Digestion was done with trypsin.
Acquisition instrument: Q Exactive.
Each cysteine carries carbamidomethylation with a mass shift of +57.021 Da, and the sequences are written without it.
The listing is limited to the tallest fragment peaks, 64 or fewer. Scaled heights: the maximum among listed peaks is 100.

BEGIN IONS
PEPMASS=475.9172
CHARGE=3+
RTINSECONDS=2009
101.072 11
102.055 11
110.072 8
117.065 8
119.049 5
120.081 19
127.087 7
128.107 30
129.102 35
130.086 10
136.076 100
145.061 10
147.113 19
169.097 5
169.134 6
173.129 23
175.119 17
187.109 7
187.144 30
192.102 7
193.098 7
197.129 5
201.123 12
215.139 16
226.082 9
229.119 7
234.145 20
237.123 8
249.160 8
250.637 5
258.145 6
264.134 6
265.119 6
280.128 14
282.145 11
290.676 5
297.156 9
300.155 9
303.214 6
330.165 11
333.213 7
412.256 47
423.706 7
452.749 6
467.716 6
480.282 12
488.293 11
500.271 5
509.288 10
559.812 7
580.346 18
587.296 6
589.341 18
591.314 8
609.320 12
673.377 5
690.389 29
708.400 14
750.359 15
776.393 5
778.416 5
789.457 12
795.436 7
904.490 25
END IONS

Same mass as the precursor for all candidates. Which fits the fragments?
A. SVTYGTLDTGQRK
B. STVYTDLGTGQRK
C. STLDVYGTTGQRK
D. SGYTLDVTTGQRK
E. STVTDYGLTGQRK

SGYTLDVTTGQRK, option D.

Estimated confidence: confident, 99%
Identified fragments: immonium Q 101.07, a2 117.07, y1-H2O 129.10, y1-NH3 130.09, immonium Y 136.08, b2 145.06, y1 147.11, a3 280.13, y2 303.21, int(TLD) 330.17, y8²⁺ 452.75, y4 488.29, y9²⁺ 509.29, y10²⁺ 559.81, y5 589.34, y6 690.39, y7 789.46, y8 904.49